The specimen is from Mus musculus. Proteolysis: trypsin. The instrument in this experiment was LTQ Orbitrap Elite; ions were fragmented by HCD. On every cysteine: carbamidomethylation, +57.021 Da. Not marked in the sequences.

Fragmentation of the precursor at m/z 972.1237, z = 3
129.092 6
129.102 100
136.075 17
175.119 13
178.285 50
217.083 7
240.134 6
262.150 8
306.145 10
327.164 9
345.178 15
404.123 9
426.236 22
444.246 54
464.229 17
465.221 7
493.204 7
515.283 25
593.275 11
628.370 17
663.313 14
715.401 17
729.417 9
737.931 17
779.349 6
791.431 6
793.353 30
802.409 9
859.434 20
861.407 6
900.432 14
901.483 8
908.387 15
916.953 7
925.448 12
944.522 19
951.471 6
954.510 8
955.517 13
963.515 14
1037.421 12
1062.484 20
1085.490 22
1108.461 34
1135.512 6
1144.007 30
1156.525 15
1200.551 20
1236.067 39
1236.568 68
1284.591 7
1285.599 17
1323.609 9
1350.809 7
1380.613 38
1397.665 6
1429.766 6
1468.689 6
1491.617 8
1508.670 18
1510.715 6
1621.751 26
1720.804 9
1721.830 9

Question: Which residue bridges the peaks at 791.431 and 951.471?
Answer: Taking the difference yields 160.040, in agreement with cysteine (C) with carbamidomethylation, residue mass 160.031.

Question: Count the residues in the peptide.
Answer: 26 amino acid residues.

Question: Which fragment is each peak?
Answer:
- y11, 1236.568
- b4, 444.246
- y22^2+, 1236.067
- y13, 1380.613
- y10, 1108.461
- y7, 793.353
- y20^2+, 1144.007
- y15, 1621.751
- b5, 515.283
- b4-H2O, 426.236
- y21^2+, 1200.551
- y19^2+, 1062.484
- y14, 1508.670
- y4, 464.229
- y23^2+, 1285.599
- immonium Y, 136.075
- b6, 628.370
- b3, 345.178
- y8, 908.387
- y1, 175.119
- y9, 1037.421
- y5, 593.275
- CDQ internal, 404.123
- b3-H2O, 327.164
- y16, 1720.804
- y2, 262.150
- b2, 217.083
- b7, 791.431
- b8, 951.471

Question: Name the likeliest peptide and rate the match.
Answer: SEKVALYCDQVLQGSKAEDAEEAMSR
Posterior probability: 99%